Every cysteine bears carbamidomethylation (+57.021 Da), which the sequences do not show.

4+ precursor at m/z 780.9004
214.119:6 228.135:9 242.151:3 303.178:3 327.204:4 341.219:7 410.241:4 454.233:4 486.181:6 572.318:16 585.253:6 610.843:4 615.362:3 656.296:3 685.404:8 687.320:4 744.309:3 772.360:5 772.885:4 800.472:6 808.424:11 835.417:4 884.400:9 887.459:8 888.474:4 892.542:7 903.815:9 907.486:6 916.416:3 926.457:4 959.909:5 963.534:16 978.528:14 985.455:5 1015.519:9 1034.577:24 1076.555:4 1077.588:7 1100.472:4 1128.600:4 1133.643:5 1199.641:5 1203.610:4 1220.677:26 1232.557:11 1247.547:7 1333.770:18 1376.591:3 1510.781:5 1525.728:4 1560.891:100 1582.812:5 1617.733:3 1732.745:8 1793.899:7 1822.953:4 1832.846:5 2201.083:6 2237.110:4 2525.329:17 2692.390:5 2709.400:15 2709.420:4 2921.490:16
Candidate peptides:
1. AQPDPSPILSHLSQHQNAALQSDLPTQAR, fairly confident
Mods: none; Error: -0.7 ppm; Intensity explained: 20%; Backbone bonds with an ion: 9 of 28; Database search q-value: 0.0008; Source protein: Ubiquitin-associated protein 2b isoform X1 (ubap2b, A0AC58G7Y7); Protein's organism: Danio rerio; Precursor neutral mass: 3119.572 Da; Order not shown by the fragments: A1-Q2, P3-D4, P5-S6, P7-A18, S22-D23, P25-R29
Marked peaks: 572.318: y5+, 685.404: y6+, 887.459: y8+, 903.815: y25+++, 1015.519: y9+, 1128.600: y10+, 1199.641: y11+, 2525.329: y23+, 2692.390: y25-NH3+, 2709.400: y25+, 2921.490: y27+

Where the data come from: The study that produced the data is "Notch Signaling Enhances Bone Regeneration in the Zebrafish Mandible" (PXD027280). The sample derives from Danio rerio. The study asks how Notch signaling affects bone regeneration after mandibular injury in zebrafish, using pharmacological Notch inhibition and conditional transgenic Notch stimulation. Proteomics of the regenerating mandible tissue was used to examine how Notch shapes the metabolic landscape of the callus. Sample conditions: material: regenerating mandible tissue. Proteolysis: trypsin. Tandem mass spectra were obtained on Q Exactive HF. The software merged each recognised isotope cluster into one peak at charge 1.